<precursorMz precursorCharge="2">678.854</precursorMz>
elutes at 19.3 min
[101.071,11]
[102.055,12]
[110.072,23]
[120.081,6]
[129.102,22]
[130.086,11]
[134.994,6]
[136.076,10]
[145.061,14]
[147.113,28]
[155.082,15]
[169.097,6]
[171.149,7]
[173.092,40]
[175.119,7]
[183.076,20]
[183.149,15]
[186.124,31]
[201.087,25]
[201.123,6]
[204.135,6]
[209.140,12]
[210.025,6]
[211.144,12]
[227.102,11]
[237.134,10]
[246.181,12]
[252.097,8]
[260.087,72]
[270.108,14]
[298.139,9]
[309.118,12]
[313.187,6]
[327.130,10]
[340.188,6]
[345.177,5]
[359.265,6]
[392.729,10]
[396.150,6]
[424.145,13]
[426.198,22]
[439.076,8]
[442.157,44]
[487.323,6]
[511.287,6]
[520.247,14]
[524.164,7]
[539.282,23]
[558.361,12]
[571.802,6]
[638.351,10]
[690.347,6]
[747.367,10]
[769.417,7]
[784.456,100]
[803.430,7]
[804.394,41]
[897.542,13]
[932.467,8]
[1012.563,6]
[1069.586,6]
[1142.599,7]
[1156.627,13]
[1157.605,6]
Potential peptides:
  EASGDLPEAQIVK - 99%
Formula: C58H97N15O22 | Calculated mass: 1355.6933 Da | Share of listed intensity explained: 66% | Backbone bonds with an ion: 10 of 12 | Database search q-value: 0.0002 | Organism: Homo sapiens
Fragment assignments:
784.456	y_7
260.087	internal SGD
442.157	b_5-18
173.092	a_2
147.113	y_1
201.087	b_2
539.282	internal PEAQI
426.198	internal PEAQ
129.102	y_1-18
183.076	b_2-18
183.149	internal LP-28
145.061	internal SG
270.108	b_3-18
1156.627	y_11
897.542	y_8
558.361	y_5
246.181	y_2
102.055	a_1
211.144	internal LP
101.071	Imm-Q
130.086	y_1-17
227.102	internal PE
638.351	internal PEAQIV
327.130	b_4-18
392.729	y_7(2+)
298.139	internal PEA
1069.586	y_10
359.265	y_3
1012.563	y_9
313.187	internal AQI
340.188	internal LPE
487.323	y_4

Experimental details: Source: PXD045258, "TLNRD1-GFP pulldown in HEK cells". The sample was obtained from Homo sapiens. Experimental condition: strain: HEK293T; material: cell lysate; genotype: transient expression of GFP; treatment: GFP bait (control); medium: DMEM with 10% fetal bovine serum; extract: GFP-Trap pulldown. The proteins were cleaved with trypsin. Instrument: Orbitrap Fusion Lumos; fragmentation: HCD.